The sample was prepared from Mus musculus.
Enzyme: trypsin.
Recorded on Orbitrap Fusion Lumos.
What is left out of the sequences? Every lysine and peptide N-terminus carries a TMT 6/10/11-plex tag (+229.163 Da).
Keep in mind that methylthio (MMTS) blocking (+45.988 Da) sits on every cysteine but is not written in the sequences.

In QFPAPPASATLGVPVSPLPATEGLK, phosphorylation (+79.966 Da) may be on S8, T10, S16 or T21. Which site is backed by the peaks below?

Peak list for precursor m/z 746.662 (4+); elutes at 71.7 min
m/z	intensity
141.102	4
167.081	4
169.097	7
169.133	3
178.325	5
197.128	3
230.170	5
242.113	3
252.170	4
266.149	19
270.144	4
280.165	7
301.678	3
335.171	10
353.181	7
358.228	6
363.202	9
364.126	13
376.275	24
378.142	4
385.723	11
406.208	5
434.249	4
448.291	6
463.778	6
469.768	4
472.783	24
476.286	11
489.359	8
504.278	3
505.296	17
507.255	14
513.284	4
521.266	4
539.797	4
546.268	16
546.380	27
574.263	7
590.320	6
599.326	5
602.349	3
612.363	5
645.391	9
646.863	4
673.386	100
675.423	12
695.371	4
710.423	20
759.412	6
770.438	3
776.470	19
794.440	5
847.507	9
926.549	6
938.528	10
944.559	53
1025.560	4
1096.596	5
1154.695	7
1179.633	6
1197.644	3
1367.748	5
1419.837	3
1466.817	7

With the modification on S16 there is a fit to y7(2+) at 472.783, y5 at 776.470 and y7 at 944.559; with it on T21 there is not. The observation of y12(2+) at 759.412, b12 at 1367.748 and b13 at 1466.817 is consistent with S16 and inconsistent with T10. Compatible with y12(2+) at 759.412, b12 at 1367.748 and b13 at 1466.817: S16. Not compatible: S8. The modified site is S16, giving QFPAPPASATLGVPVS[+79.9663]PLPATEGLK.

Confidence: 99%
Identified fragments:
376.275: y1
489.359: y2
546.380: y3
675.423: y4
776.470: y5
847.507: y6
944.559: y7
472.783: y7(2+)
1154.695: y9
759.412: y12(2+)
358.228: b1
505.296: b2
602.349: b3
673.386: b4
770.438: b5
938.528: b7
1025.560: b8
1096.596: b9
1197.644: b10
1367.748: b12
1466.817: b13
926.549: y7-H2O
463.778: y7-H2O(2+)
612.363: y10-H3PO4(2+)
1419.837: y12-H3PO4
710.423: y12-H3PO4(2+)
1179.633: b10-H2O
645.391: a4
141.102: internal-PA-CO
169.097: internal-PA
169.133: internal-VP-CO
197.128: internal-VP
266.149: internal-PAP
270.144: internal-PAT
353.181: internal-PPAS
363.202: internal-PAPP
364.126: internal-PVS[+79.9663]
378.142: internal-S[+79.9663]PL
574.263: internal-PVS[+79.9663]PL
230.170: whole tag